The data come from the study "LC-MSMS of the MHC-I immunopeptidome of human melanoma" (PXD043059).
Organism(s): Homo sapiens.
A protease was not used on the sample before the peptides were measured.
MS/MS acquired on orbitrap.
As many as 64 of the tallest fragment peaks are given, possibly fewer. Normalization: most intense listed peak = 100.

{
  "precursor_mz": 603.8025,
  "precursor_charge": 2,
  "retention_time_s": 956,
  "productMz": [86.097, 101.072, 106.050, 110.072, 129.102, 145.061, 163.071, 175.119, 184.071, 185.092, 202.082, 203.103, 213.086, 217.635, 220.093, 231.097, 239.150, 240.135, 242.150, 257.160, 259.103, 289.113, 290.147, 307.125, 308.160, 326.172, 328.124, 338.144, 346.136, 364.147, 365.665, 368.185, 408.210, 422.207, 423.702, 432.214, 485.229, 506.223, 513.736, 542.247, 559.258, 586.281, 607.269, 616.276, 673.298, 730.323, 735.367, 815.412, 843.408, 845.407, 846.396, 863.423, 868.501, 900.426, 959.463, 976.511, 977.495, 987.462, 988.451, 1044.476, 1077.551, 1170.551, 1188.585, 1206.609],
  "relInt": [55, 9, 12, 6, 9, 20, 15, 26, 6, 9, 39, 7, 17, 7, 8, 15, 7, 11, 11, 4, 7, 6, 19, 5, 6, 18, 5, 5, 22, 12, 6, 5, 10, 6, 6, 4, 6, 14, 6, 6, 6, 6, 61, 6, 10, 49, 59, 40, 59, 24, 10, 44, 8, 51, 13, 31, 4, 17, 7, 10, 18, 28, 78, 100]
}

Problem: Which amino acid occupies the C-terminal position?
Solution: R = arginine.

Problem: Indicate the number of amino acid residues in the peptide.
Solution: Its length is 10 residues.

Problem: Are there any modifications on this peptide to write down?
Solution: None.

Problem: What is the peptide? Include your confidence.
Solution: ETIQKTSEDR [0.99]

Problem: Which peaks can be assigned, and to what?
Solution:
- y5+, 607.27
- y6+, 735.37
- imm. L/I, 86.10
- b8-NH3+, 900.43
- y7+, 863.42
- y8+, 976.51
- y1+, 175.12
- y7-H2O+, 845.41
- y2+, 290.15
- y9+, 1077.55
- b3-H2O+, 326.17
- b2-H2O+, 213.09
- b2+, 231.10
- y4+, 506.22
- internal-IQ, 242.15
- y7-NH3+, 846.40
- imm. Q, 101.07
- a2+, 203.10
- y7-NH3++, 423.70
- y6++, 368.19
- y7++, 432.21
- internal-QK, 257.16

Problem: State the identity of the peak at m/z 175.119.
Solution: The peak at m/z 175.119 is assigned to y1+, which represents the last residue (R), charge 1+.

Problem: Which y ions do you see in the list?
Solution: y1, y2, y4, y5, y6, y7, y8 and y9.

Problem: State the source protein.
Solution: Liprin-beta-1 (PPFIBP1, Q86W92), residues 480 to 489.

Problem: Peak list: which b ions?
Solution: b2.